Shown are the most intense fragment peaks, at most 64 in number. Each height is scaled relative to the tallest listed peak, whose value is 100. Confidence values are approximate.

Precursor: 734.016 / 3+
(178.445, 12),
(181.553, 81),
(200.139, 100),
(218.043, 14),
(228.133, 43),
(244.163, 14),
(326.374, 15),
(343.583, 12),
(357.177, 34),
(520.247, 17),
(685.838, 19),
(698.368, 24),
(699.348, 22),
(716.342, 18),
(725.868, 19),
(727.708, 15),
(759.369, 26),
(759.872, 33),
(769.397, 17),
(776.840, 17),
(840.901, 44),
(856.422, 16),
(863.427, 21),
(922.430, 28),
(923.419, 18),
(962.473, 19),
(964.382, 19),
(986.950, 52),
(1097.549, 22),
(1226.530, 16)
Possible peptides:
* [Carbamidomethyl]-AVEYYFASDASAVIEHTNR, probability 35%
Observed mass: 2199.026 Da
Explained peaks:
* 769.40 = y6
* 1097.55 = y10
* 685.84 = y13^2+
* 759.37 = y14^2+
* 840.90 = y15^2+
* 922.43 = y16^2+
* 986.95 = y17^2+
* 228.13 = b2
* 357.18 = b3
* 520.25 = b4
* 200.14 = a2
* 759.87 = y14^2+ isotope

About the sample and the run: Species of origin: Mus musculus. Conditions of this sample: strain: immortalized bone-marrow-derived macrophages (iBMDM); material: cells; genotype: wild type; treatment: Pam3CSK4 priming then transfected Kdo2-lipid A (double stimulation); time: 6 h priming then 24 h transfection. Protease for the digest: trypsin. Peptides were fragmented with HCD and the spectra were recorded on LTQ Orbitrap Elite.